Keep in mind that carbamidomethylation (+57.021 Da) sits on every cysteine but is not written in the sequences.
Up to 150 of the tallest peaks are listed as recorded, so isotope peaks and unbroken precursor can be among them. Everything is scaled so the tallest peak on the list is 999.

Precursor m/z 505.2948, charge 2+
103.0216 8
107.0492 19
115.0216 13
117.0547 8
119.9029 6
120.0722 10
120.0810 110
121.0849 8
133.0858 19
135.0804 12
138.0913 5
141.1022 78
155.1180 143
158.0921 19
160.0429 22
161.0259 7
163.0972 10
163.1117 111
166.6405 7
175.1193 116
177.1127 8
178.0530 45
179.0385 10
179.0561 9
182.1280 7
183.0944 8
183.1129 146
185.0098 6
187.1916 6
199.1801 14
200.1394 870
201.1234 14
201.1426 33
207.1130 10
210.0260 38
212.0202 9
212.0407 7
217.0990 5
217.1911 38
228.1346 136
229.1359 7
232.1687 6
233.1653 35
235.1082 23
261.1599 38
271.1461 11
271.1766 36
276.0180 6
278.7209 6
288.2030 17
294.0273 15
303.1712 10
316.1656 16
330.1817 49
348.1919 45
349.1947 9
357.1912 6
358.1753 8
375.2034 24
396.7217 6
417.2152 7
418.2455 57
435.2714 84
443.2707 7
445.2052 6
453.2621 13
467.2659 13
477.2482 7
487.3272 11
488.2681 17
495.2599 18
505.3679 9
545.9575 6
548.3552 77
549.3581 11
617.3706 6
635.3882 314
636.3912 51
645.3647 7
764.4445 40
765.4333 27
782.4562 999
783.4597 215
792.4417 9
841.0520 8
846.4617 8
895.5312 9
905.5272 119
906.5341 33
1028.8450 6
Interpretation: NIFSIFLR - 99%
Precursor error: -0.6 ppm; Explained intensity: 78%; Bond coverage: 6 of 7; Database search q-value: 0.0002; Precursor neutral mass: 1008.575 Da; Order not shown by the fragments: N1-I2
Peaks accounted for: y1+ at 175.1193 | y2+ at 288.2030 | y3+ at 435.2714 | y4+ at 548.3552 | y5+ at 635.3882 | y6+ at 782.4562 | b2+ at 228.1346 | b3+ at 375.2034 | y1-NH3+ at 158.0921 | y2-NH3+ at 271.1766 | y3-NH3+ at 418.2455 | y6-H2O+ at 764.4445 | y6-NH3+ at 765.4333 | b3-H2O+ at 357.1912 | b3-NH3+ at 358.1753 | b4-NH3+ at 445.2052 | a2+ at 200.1394 | internal SI-H2O at 183.1129 | internal SI at 201.1234 | internal FS-CO at 207.1130 | internal FS-H2O at 217.0990 | internal IF-CO at 233.1653 | internal FS at 235.1082 | internal IF at 261.1599 | internal IFS-H2O at 330.1817 | internal IFS at 348.1919 | internal FSIF at 495.2599 | imm F at 120.0810 | imm F isotope at 121.0849 | a2+ isotope at 201.1426 | b2+ isotope at 229.1359 | internal IFS isotope at 349.1947 | y4+ isotope at 549.3581 | y5+ isotope at 636.3912 | y6+ isotope at 783.4597

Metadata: Protein cleavage by trypsin. MS2 spectra: HCD, acquired on Q Exactive.